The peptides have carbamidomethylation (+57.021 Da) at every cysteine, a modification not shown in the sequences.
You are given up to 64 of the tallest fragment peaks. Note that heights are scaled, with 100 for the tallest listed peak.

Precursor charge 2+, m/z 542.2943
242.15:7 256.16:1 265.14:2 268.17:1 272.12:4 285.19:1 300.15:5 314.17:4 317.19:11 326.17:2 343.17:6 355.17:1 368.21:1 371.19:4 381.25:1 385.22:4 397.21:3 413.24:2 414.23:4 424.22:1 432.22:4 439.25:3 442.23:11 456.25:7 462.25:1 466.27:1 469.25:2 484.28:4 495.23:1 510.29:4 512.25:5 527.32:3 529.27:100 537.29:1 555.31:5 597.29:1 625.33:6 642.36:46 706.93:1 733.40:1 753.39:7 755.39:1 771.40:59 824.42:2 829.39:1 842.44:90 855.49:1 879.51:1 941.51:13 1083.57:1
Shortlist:
1. AAVAELPDAAR: high, 99%
Molecular formula: C46H78N14O16
Theoretical neutral mass: 1082.5720 Da
Intensity explained: 88%
Bonds covered: 7 of 10
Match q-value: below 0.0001
From protein: Starch-binding associating with outer membrane (SAMN05444388_11738, A0A1M5VFK1)
Observed mass: 1082.574 Da
Ion assignments:
b3 242.15
y5++ 265.14
internal VAE 300.15
y3 317.19
internal LPD 326.17
internal AVAE 371.19
internal LPDA 397.21
internal VAEL 413.24
a5 414.23
b5-H2O 424.22
y4 432.22
b5 442.23
y9-H2O++ 462.25
y5-NH3 512.25
a6 527.32
y5 529.27
b6 555.31
y6-NH3 625.33
y6 642.36
y7-H2O 753.39
y7 771.40
y8-H2O 824.42
y8 842.44
y9 941.51
precursor 1083.57

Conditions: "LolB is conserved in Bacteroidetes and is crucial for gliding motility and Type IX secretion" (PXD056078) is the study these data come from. The sample comes from Flavobacterium johnsoniae. The enzyme used for digestion was trypsin. The instrument in this experiment was timsTOF Pro.